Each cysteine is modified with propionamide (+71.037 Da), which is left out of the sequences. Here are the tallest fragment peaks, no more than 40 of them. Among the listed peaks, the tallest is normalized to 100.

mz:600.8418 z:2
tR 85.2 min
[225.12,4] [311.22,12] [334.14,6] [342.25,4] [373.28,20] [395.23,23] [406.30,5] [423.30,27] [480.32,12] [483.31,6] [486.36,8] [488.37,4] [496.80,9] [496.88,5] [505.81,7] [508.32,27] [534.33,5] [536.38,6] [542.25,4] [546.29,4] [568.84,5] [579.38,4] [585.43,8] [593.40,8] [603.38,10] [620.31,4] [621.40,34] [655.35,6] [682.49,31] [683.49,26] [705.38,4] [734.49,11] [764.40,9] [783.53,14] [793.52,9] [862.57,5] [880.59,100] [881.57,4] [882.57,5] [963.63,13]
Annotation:
y3 373.28
y4 486.36
y5 585.43
y6 682.49
y7 783.53
y8 880.59
y8-H2O 862.57
y9-CH4SO 963.63
y9-NH3^2+ 505.81
b7-CH4SO 764.40
precursor-CH4SO^2+ 568.84
int PTPV 395.23
int PVIL 423.30
int PTPVI 508.32
int PTPVIL 621.40
Best candidate: (ac)-MM(ox)PTPVILLK
Chance of being right: 55%
Other possibilities: (ac)-M(ox)MPTPVILLK [45%]
Too few site-determining ions to place the modification firmly.
Species: Homo sapiens; Neutral mass: 1199.669 Da

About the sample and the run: The material is from Homo sapiens. Recorded for this sample: material: cerebral cortex; clinical group: chronic traumatic encephalopathy; extract: sarkosyl-insoluble fraction. Protease for the digest: trypsin. The data come from timsTOF Pro.